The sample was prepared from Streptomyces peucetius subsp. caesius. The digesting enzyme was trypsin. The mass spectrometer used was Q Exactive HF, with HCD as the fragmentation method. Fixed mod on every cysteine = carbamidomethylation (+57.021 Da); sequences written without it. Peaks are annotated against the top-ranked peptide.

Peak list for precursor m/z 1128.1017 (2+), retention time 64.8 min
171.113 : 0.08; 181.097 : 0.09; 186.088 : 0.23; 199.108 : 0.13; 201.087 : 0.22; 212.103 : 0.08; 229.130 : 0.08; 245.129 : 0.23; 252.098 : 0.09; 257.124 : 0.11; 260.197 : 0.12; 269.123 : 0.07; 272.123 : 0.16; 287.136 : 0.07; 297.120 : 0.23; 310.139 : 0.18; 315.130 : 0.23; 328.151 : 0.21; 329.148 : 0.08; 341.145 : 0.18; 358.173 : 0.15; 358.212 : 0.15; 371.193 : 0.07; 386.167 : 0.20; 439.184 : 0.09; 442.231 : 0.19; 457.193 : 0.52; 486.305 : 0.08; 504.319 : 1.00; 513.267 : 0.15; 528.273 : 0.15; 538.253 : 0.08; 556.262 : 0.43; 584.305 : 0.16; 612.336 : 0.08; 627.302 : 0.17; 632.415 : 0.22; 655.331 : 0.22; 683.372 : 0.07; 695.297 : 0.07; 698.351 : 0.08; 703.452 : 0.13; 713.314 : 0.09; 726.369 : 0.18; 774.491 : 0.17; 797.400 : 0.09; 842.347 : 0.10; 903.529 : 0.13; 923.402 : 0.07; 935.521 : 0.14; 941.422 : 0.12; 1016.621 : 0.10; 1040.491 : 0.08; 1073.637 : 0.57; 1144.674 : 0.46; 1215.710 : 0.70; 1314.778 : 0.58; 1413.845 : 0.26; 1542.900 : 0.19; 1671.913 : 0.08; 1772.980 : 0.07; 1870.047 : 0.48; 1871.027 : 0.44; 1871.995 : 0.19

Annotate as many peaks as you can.
y2 +IK	260.197
y4 +PF	504.319
y5 +K	632.415
y6 +A	703.452
y7 +A	774.491
y8 +E	903.529
y9 +L	1016.621
y10 +G	1073.637
y11 +A	1144.674
y12 +A	1215.710
y13 +V	1314.778
y14 +V	1413.845
y15 +E	1542.900
y17 +TE	1772.980
y18 +P	1870.047
y18^2+	935.521
b3 +GGA	186.088
b4 +E	315.130
b5 +A	386.167
b8 +PTE	713.314
b9 +E	842.347
b10 +V	941.422
b11 +V	1040.491
y4-H2O	486.305
b4-H2O	297.120
b8-H2O	695.297
b10-H2O	923.402
a4	287.136
a5	358.173
int. VA	171.113
int. PT-H2O	181.097
int. PT	199.108
int. AE	201.087
int. PF	245.129
int. AEA	272.123
int. PTE-H2O	310.139
int. PTE	328.151
int. GAEA	329.148
int. PFI	358.212
int. AGLE	371.193
int. PTEE	457.193
int. PTEEV	556.262
int. PTEEVV	655.331

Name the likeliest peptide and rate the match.
GGAEAPTEEVVAAGLEAAKPFIK (almost certain, 99%)

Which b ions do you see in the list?
b3, b4, b5, b8, b9, b10 and b11.

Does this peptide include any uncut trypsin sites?
It has none.